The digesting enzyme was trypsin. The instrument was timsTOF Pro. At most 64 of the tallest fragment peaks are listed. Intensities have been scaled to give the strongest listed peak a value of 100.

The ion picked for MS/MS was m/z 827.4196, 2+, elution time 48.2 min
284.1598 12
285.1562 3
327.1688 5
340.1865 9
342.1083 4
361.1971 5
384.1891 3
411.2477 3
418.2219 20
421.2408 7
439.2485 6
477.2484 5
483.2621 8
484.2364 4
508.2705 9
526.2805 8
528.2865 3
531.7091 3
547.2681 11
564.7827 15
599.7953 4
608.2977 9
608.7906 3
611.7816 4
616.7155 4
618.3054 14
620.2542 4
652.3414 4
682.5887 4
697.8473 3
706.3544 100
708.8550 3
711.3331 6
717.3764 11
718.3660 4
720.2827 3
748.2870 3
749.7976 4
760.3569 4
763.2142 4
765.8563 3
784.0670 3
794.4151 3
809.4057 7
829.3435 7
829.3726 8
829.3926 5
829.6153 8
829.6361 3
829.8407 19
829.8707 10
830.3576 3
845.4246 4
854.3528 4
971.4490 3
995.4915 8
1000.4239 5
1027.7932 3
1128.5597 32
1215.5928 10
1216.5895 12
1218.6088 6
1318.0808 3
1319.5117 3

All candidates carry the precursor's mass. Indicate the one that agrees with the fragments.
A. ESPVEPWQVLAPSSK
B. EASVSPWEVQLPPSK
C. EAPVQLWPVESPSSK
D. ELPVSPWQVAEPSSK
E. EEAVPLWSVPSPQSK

D, i.e. ELPVSPWQVAEPSSK. Compare the matched b and y ions: 1 for A, 0 for B, 1 for C, 14 for D and 1 for E.

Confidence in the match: 99%
Assigned peaks: int PVS 284.16, b3 340.19, y4 418.22, b4-H2O 421.24, b4 439.25, b5-H2O 508.27, b5 526.28, y5 547.27, y10^2 564.78, y11-NH3^2 599.80, y11^2 608.30, y6 618.31, y13-NH3^2 697.85, y13^2 706.35, y7 717.38, b7 809.41, y8 845.42, y10 1128.56, y11 1215.59, y11 13C 1216.59, b11-H2O 1218.61